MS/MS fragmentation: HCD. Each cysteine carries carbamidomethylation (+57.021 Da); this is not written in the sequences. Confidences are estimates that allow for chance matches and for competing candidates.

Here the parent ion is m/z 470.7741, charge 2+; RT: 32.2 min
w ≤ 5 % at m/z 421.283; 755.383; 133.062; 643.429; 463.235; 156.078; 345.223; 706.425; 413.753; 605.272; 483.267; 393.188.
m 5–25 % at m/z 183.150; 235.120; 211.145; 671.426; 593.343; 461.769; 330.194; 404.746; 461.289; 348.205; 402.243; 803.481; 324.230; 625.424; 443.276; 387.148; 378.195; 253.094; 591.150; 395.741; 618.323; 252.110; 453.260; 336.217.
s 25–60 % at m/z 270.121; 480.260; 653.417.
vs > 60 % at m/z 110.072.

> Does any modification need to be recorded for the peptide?
No, nothing to report.

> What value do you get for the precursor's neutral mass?
By the relation M = (m/z − 1.00728) × 2, M is 939.534 Da.

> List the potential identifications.
HPIIPIHN (99%)

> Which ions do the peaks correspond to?
110.072 immonium H; 270.121 y2+; 480.260 y4+; 653.417 b6-H2O+; 183.150 internal PI-CO; 235.120 b2+; 211.145 internal PI; 671.426 b6+; 593.343 y5+; 461.769 parent-H2O++; 330.194 b3-H2O+; 404.746 b7++; 461.289 b4+; 348.205 b3+; 402.243 y7++; 803.481 y7+; 324.230 internal PII; 443.276 b4-H2O+; 253.094 y2-NH3+; 395.741 b7-H2O++; 252.110 y2-H2O+; 336.217 b6++; 421.283 internal PIIP; 133.062 y1+; 643.429 a6+; 463.235 y4-NH3+; 706.425 y6+

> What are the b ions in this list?
b2, b3, b4, b6 and b7.

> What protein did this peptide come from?
Putative protein PLEKHA9 (PLEKHA8P1, O95397), residues 86 to 93 (shared; other genes: 1).

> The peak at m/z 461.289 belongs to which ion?
The ion observed at m/z 461.289 is b4+. It represents the first 4 residues (HPII), charge 1+.

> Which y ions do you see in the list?
y1, y2, y4, y5, y6 and y7.